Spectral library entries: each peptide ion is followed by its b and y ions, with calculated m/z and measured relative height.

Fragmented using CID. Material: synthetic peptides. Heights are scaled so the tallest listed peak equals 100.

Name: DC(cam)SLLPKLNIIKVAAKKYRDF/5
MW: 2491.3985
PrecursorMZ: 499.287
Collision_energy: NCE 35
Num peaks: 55
166.086 5 y1
219.111 1 y3++
276.065 82 b2
281.113 2 y2
286.161 5 y6+++
309.840 1 y7+++
333.519 1 y8+++
363.097 9 b3
364.690 100 y5++
366.542 13 y9+++
409.240 12 y10+++
428.737 7 y6++
437.214 8 y3
446.935 23 y11+++
464.252 20 b8++
464.256 20 y7++
499.775 1 y8++
521.273 11 b9++
546.320 6 b15+++
549.309 76 y9++
560.338 45 y14+++
577.816 31 b10++
589.018 38 b16+++
589.265 38 b5
613.356 90 y10++
631.717 2 b17+++
634.358 2 b11++
635.388 7 y16+++
669.898 27 y11++
686.071 2 b18+++
686.318 2 b6
698.405 1 b12++
710.777 29 y18+++
726.440 6 y12++
728.373 28 y5
738.105 1 b19+++
739.788 3 y19+++
747.939 1 b13++
776.447 2 b20+++
783.458 12 b14++
783.462 12 y13++
814.413 1 b7
840.004 32 y14++
856.468 1 y6
904.051 2 y15++
927.497 2 b8
927.505 2 y7
947.071 1 b17++
952.578 1 y16++
998.542 1 y8
1028.603 1 b18++
1041.540 5 b9
1097.610 1 y9
1154.624 3 b10
1267.708 1 b11

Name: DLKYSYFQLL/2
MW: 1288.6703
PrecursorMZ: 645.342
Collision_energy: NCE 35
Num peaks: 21
229.118 3 b2
245.186 13 y2
357.213 25 b3
373.245 8 y3
385.690 1 b6++
459.224 1 b7++
520.277 27 b4
520.313 27 y4
523.253 22 b8++
531.287 2 y8++
579.795 100 b9++
587.829 2 y9++
607.309 18 b5
683.376 11 y5
770.372 33 b6
770.408 33 y6
917.440 24 b7
933.472 23 y7
1045.499 59 b8
1061.567 12 y8
1158.583 13 b9

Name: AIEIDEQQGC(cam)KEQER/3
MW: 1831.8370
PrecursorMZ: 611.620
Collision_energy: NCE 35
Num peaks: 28
175.119 1 y1
185.128 3 b2
281.135 1 y4++
304.162 1 y2
314.171 4 b3
345.182 1 y5++
425.198 1 y6++
427.255 2 b4
432.220 1 y3
453.709 3 y7++
517.738 2 y8++
542.282 1 b5
561.263 1 y4
581.767 3 y9++
646.288 5 y10++
671.325 1 b6
689.358 1 y5
703.802 13 y11++
760.344 31 y12++
765.349 1 b13++
799.383 1 b7
824.865 100 y13++
829.870 1 b14++
849.388 1 y6
906.410 1 y7
927.442 1 b8
984.463 1 b9
1144.494 1 b10

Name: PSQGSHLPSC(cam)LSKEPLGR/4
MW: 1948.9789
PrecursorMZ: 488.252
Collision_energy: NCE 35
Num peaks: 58
173.116 1 y3++
175.119 1 y1
185.092 2 b2
221.642 3 y4++
232.140 4 y2
262.820 1 y7+++
286.164 1 y5++
297.635 26 b6++
300.515 1 y8+++
313.151 1 b3
345.224 6 y3
350.211 1 y6++
354.177 30 b7++
370.172 1 b4
393.727 1 y7++
402.704 1 b8++
415.220 23 y11+++
442.277 24 y4
446.220 1 b9++
450.269 1 y8++
452.915 9 y12+++
457.204 1 b5
460.563 1 b13+++
498.601 1 y13+++
503.577 3 b14+++
526.235 3 b10++
527.612 1 y14+++
530.284 4 y9++
535.928 1 b15+++
546.619 7 y15+++
571.320 9 y5
573.623 6 b16+++
573.800 6 y10++
582.777 1 b11++
592.630 1 b17+++
594.263 35 b6
622.327 100 y11++
626.293 2 b12++
678.869 8 y12++
690.340 3 b13++
699.415 2 y6
707.347 7 b7
747.398 1 y13++
754.862 3 b14++
786.447 3 y7
790.914 1 y14++
803.388 1 b15++
804.400 1 b8
819.425 1 y15++
888.441 1 b17++
891.432 1 b9
899.531 1 y8
1051.463 1 b10
1059.562 1 y9
1146.594 1 y10
1164.547 1 b11
1243.646 1 y11
1251.579 1 b12

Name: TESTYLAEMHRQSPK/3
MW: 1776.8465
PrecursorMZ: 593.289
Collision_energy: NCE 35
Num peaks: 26
231.098 77 b2
244.166 3 y2
308.182 1 y5++
318.130 6 b3
331.198 1 y3
376.712 2 y6++
419.177 3 b4
442.232 14 y7++
459.256 1 y4
506.753 9 y8++
542.272 29 y9++
598.814 6 y10++
615.357 2 y5
660.306 3 b11++
680.346 72 y11++
695.325 3 b6
724.335 1 b12++
730.869 100 y12++
752.416 4 y6
766.362 13 b7
816.378 5 b14++
838.907 37 y14++
883.457 1 y7
895.404 1 b8
1012.499 1 y8
1083.536 1 y9

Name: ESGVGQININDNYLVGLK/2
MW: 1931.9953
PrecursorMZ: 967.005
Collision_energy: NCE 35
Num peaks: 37
274.103 1 b3
317.218 13 y3
373.172 1 b4
416.287 7 y4
430.193 1 b5
518.277 1 y9++
529.371 6 y5
558.252 3 b6
631.841 1 y11++
671.336 10 b7
688.383 2 y12++
692.434 5 y6
752.412 3 y13++
780.923 9 y14++
785.379 4 b8
806.477 13 y7
830.457 6 y15++
858.968 18 y16++
898.463 11 b9
902.484 3 y17++
921.504 15 y8
1012.506 2 b10
1035.547 81 y9
1127.533 4 b11
1148.631 29 y10
1241.576 2 b12
1262.674 100 y11
1375.758 35 y12
1404.639 2 b13
1503.817 4 y13
1517.723 3 b14
1560.838 14 y14
1616.792 10 b15
1659.906 1 y15
1673.813 1 b16
1716.928 1 y16
1786.897 2 b17

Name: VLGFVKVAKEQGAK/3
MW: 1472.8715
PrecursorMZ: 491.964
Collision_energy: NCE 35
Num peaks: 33
147.113 1 y1
202.119 1 y4++
213.160 4 b2
218.150 1 y2
270.181 1 b3
275.171 1 y3
322.710 1 b6++
330.687 1 y6++
366.206 1 y7++
372.244 1 b7++
403.230 1 y4
415.740 1 y8++
417.250 1 b4
471.810 1 b9++
479.788 1 y9++
516.318 1 b5
529.322 2 y10++
532.273 1 y5
536.332 1 b10++
602.856 2 y11++
628.872 1 b12++
631.367 100 y12++
644.413 1 b6
660.367 1 y6
664.390 1 b13++
687.909 15 y13++
731.405 1 y7
743.481 1 b7
814.519 1 b8
830.473 1 y8
942.614 1 b9
958.568 1 y9
1057.636 1 y10

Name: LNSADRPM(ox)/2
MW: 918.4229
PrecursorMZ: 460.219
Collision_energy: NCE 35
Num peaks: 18
166.053 9 y1
228.134 51 b2
263.106 19 y2
303.139 3 y5++
315.166 12 b3
329.169 1 b6++
346.655 4 y6++
377.696 5 b7++
386.203 7 b4
403.677 11 y7++
419.207 15 y3
501.230 6 b5
534.234 51 y4
605.271 27 y5
657.331 15 b6
692.303 100 y6
754.384 2 b7
806.346 5 y7

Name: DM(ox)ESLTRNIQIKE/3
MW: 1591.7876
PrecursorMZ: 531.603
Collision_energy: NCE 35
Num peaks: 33
148.060 1 y1
195.123 1 y3++
259.153 2 y4++
263.070 15 b2
276.155 4 y2
315.695 1 y5++
389.239 6 y3
392.112 6 b3
425.192 6 b7++
450.767 9 y7++
479.144 4 b4
501.291 27 y8++
517.298 16 y4
538.756 4 b9++
557.833 11 y9++
601.349 43 y10++
602.785 11 b10++
630.382 3 y5
659.327 5 b11++
665.870 100 y11++
693.276 1 b6
723.375 10 b12++
739.388 2 y12++
744.425 12 y6
849.377 1 b7
900.526 1 y7
963.420 2 b8
1001.574 1 y8
1076.504 1 b9
1114.658 1 y9
1201.690 1 y10
1204.563 1 b10
1317.647 1 b11

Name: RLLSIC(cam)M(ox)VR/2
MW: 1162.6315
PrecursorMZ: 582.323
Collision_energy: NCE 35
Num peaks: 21
175.119 49 y1
235.658 3 b4++
270.192 12 b2
274.187 27 y2
291.130 4 y4++
292.200 3 b5++
372.215 13 b6++
383.277 38 b3
391.188 8 y6++
421.223 15 y3
445.733 13 b7++
447.730 8 y7++
470.309 37 b4
495.267 24 b8++
694.337 13 y5
743.423 76 b6
781.370 39 y6
890.459 82 b7
894.454 45 y7
989.527 97 b8
1007.538 100 y8

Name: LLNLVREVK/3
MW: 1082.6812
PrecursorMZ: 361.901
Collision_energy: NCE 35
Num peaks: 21
147.113 1 y1
188.116 1 y3++
227.175 8 b2
246.181 6 y2
266.166 1 y4++
315.700 1 y5++
341.218 1 b3
372.242 2 y6++
375.224 1 y3
419.761 4 b7++
429.264 100 y7++
454.302 1 b4
469.295 1 b8++
485.806 45 y8++
531.325 1 y4
553.371 1 b5
630.393 1 y5
709.472 1 b6
743.477 1 y6
838.515 1 b7
937.583 1 b8